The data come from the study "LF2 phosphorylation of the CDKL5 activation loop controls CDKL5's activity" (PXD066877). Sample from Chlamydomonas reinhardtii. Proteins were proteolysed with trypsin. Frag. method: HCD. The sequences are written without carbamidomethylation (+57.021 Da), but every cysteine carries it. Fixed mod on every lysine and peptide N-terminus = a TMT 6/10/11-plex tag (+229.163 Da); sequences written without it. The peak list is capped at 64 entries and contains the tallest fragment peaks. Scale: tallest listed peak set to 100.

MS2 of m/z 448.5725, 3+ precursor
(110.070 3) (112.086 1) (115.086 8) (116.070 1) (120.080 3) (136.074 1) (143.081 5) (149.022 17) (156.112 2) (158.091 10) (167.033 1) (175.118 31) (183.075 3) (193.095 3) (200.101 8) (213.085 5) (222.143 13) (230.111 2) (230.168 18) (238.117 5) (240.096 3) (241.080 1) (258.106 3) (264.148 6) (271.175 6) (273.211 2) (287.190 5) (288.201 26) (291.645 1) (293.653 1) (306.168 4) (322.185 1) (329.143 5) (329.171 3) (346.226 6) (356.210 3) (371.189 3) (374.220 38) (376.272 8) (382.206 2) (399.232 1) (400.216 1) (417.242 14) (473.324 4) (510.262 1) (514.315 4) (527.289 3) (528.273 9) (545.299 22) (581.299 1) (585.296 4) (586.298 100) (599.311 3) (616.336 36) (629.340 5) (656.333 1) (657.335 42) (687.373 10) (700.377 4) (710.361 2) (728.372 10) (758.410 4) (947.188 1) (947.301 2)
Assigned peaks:
m/z 175.118: y1 +R
m/z 288.201: y2 +L
m/z 417.242: y3 +E
m/z 545.299: y4 +Q
m/z 616.336: y5 +A
m/z 687.373: y6 +A
m/z 758.410: y7 +A
m/z 287.190: b1 +G
m/z 374.220: b2 +S
m/z 586.298: b4 +PD
m/z 657.335: b5 +A
m/z 728.372: b6 +A
m/z 158.091: y1-NH3
m/z 271.175: y2-NH3
m/z 399.232: y3-H2O
m/z 400.216: y3-NH3
m/z 527.289: y4-H2O
m/z 528.273: y4-NH3
m/z 264.148: y4-H2O(2+)
m/z 599.311: y5-NH3
m/z 356.210: b2-H2O
m/z 710.361: b6-H2O
m/z 346.226: a2
m/z 629.340: a5
m/z 700.377: a6
m/z 115.086: internal AA-CO
m/z 143.081: internal AA
m/z 200.101: internal AQ
m/z 213.085: internal PD
m/z 230.111: internal QE-CO
m/z 240.096: internal QE-H2O
m/z 258.106: internal QE
m/z 329.143: internal AQE
m/z 371.189: internal QEL
m/z 112.086: imm. R-NH3
m/z 230.168: intact tag
Rank 1: GSPDAAAQELR
Assignment confidence: 90%
Mods: only the fixed ones
Formula: C53[13C]4H95N16[15N]O20
Calculated mass: 1342.7044 Da
Intensity explained: 83%
Organism: Chlamydomonas reinhardtii
Order not shown by the fragments: P3-D4